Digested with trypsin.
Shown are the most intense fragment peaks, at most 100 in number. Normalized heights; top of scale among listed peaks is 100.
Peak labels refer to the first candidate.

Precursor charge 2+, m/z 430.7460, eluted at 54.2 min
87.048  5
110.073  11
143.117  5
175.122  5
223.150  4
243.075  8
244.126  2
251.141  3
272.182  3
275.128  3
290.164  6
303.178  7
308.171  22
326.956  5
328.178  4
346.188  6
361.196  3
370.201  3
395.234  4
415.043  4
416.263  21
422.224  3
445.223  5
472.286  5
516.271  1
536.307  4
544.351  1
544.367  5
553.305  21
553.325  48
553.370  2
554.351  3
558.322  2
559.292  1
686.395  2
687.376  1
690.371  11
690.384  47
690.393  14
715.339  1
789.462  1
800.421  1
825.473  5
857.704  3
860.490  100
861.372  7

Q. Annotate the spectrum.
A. 175.122 y1+, 303.178 y2+, 416.263 y3+, 553.325 y4+, 690.384 y5+, 789.462 y6+, 395.234 y6++, 308.171 b3+, 445.223 b4+, 558.322 b5+, 536.307 y4-NH3+, 290.164 b3-H2O+, 143.117 a2+, 860.490 parent+, 275.128 int. HH, 516.271 int. HHLQ, 110.073 H immonium

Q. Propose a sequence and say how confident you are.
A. AVHHLQR
Probability correct: 99%

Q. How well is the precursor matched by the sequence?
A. By calculation the m/z is 430.7461, which means an error of -0.3 ppm.

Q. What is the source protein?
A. NADH-quinone oxidoreductase subunit I (nuoI, Q9ZJV9, Helicobacter pylori), residues 67 to 73.